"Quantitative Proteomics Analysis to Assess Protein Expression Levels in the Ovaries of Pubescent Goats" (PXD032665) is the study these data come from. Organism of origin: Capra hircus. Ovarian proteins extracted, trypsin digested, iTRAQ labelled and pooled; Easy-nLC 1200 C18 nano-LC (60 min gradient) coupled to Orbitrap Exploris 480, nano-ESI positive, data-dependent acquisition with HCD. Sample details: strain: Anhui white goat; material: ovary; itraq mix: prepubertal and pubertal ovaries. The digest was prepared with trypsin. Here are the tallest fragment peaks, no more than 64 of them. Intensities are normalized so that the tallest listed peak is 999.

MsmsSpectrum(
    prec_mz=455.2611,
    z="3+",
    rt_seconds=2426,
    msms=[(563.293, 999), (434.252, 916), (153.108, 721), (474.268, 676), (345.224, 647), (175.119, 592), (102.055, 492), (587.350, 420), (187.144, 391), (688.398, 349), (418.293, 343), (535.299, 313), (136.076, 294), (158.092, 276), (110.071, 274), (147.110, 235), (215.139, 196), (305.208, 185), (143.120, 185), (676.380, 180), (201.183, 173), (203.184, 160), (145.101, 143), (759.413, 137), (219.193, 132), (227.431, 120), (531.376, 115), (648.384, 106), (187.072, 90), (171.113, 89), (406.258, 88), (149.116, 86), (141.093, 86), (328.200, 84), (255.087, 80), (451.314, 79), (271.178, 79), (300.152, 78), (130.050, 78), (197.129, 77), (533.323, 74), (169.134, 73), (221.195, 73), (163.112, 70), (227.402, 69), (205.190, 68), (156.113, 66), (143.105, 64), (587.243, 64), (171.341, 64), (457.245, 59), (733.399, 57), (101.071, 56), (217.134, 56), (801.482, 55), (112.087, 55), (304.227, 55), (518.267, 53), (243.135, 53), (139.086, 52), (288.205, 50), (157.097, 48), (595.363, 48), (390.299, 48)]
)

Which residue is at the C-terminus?
R, arginine.

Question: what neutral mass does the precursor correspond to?
1362.761 Da, which is the difference m/z − 1.00728 multiplied by 3.

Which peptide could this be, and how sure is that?
[iTRAQ8plex]-EELTLEGIR
ID confidence: 99%
Next best: none

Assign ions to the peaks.
175.119 (y1) | 288.205 (y2) | 345.224 (y3) | 474.268 (y4) | 587.350 (y5) | 688.398 (y6) | 801.482 (y7) | 434.252 (b1) | 563.293 (b2) | 676.380 (b3) | 158.092 (y1-NH3) | 271.178 (y2-NH3) | 328.200 (y3-NH3) | 457.245 (y4-NH3) | 759.413 (b4-H2O) | 406.258 (a1) | 535.299 (a2) | 648.384 (a3) | 143.120 (internal GI-CO) | 171.113 (internal GI) | 187.072 (internal EG) | 187.144 (internal LT-CO) | 197.129 (internal LT-H2O) | 215.139 (internal LT) | 243.135 (internal EL) | 300.152 (internal LEG) | 102.055 (E immonium) | 112.087 (R-NH3 immonium)

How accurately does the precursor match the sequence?
Calc. m/z 455.2627, error -3.4 ppm.

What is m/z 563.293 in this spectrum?
It is b2 at m/z 563.293: the first 2 residues (EE), charge 1+.

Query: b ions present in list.
b1, b2 and b3.